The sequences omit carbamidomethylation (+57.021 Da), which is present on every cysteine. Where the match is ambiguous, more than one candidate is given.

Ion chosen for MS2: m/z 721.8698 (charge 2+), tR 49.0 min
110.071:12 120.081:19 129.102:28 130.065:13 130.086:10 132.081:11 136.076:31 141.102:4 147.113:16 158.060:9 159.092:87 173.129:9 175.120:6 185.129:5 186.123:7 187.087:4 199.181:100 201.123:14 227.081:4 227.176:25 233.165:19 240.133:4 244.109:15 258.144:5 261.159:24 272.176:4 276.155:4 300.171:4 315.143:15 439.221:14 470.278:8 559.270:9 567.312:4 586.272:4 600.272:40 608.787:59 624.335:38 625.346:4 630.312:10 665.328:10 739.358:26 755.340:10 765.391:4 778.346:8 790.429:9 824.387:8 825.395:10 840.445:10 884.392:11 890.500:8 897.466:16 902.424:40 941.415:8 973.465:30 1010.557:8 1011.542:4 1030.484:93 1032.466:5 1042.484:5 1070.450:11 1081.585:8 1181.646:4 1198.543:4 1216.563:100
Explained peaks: y1 +K at 147.11 | y2 +E at 276.16 | y3 +Y at 439.22 | y4 +K at 567.31 | y5 +G at 624.34 | y6 +D at 739.36 | y7 +Y at 902.42 | y8 +A at 973.47 | y9 +G at 1030.48 | y10 +W at 1216.56 | y10^2 at 608.79 | y11^2 +I at 665.33 | b2 +II at 227.18 | b4 +WG at 470.28 | y1-H2O at 129.10 | y1-NH3 at 130.09 | y2-H2O at 258.14 | y10-H2O at 1198.54 | y10-NH3^2 at 600.27 | a2 at 199.18 | int(GK) at 186.12 | int(WG) at 244.11 | int(IW-CO) at 272.18 | int(IW) at 300.17 | int(WGA) at 315.14 | imm(Y) at 136.08 | imm(W) at 159.09
Peptide call: IIWGAYDGKYEK - 99%
Modified residues: none
Theoretical neutral mass: 1441.7242 Da
Precursor error: +0.6 ppm
Share of listed intensity explained: 71%
Source protein: WD repeat-containing protein 5B (WDR5B, Q86VZ2)
Position in protein: 66-77
Taxon: Homo sapiens
Observed mass: 1441.725 Da

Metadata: The biological material was derived from Homo sapiens. Fragmentation: HCD.